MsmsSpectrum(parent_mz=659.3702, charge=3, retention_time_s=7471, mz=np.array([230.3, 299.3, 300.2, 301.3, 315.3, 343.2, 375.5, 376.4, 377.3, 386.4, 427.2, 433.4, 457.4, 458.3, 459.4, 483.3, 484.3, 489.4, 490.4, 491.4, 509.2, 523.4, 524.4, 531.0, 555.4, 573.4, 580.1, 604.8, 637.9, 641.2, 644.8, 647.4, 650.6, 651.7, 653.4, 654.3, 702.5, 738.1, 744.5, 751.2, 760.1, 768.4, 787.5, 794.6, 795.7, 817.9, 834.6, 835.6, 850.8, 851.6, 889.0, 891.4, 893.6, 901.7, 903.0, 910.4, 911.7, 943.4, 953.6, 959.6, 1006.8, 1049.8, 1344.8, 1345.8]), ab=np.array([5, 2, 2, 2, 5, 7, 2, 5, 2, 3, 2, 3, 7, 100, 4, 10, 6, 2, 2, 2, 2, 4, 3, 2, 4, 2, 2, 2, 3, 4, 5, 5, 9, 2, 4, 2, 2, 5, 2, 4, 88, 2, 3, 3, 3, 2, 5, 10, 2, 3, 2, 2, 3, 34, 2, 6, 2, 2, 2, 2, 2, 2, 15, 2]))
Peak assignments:
m/z 315.3: a1
m/z 343.2: b1
m/z 458.3: b2
m/z 459.4: b2 isotope
m/z 555.4: b3
m/z 604.8: y11^2
m/z 760.1: y14^2
m/z 768.4: b5
m/z 901.7: b15^2
m/z 910.4: y8
Best match: [TMT6plex]-IDPVNGQITTIAVLDR + a sodium ion in place of a proton (+21.982 Da) (site open) (0.90)
From protein: Cadherin-2 (Cdh2, P15116); Position in protein: 546-561

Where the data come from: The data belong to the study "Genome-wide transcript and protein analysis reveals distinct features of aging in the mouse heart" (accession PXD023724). The biological material was derived from Mus musculus. The sample: strain: Diversity Outbred; material: heart; mixed in run: 10 mice of ages 6, 12 and 18 months, both sexes. Protease: trypsin. Note that the data were acquired on Orbitrap Fusion with CID fragmentation. Fragments were measured at unit resolution, so match them within 0.5 m/z.